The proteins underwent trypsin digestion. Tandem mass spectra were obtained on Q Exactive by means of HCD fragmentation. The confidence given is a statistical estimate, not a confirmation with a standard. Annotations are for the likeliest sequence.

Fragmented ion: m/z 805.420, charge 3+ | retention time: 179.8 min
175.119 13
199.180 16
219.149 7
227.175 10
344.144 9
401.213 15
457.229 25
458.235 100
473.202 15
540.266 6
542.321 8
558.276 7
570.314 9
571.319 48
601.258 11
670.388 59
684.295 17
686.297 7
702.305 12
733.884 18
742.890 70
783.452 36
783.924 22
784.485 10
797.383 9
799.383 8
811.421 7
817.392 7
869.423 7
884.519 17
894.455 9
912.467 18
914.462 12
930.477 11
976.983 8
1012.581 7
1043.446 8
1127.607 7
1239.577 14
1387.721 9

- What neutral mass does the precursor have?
  M = (m/z − 1.00728) × 3 = 2413.238 Da.

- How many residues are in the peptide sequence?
  22 residues long.

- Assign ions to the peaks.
  175.119 is y1 +R; 401.213 is y3 +PE; 458.235 is y4 +G; 571.319 is y5 +L; 670.388 is y6 +V; 884.519 is y8 +TI; 1012.581 is y9 +Q; 1127.607 is y10 +D; 1387.721 is y12 +PY; 742.890 is y13²⁺ +P; 227.175 is b2 +LI; 457.229 is b4 +DD; 570.314 is b5 +I; 930.477 is b9; 733.884 is y13-H2O²⁺; 914.462 is y17-NH3²⁺; 811.421 is b8-H2O; 912.467 is b9-H2O; 199.180 is a2; 542.321 is a5; 344.144 is int. IDD; 473.202 is int. PPYD; 601.258 is int. PPYDQ; 702.305 is int. PPYDQT

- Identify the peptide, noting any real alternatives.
    LIDDITGTTPPYDQTIVLGPER	very strong, 99%

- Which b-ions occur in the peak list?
  b2, b4, b5 and b9.

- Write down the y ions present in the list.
  y1, y3, y4, y5, y6, y8, y9, y10, y12 and y13.

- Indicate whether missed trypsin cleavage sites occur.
  It has none.

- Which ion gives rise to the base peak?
  m/z 458.235 is assigned as y4, that is, the last 4 residues (GPER), charge 1+.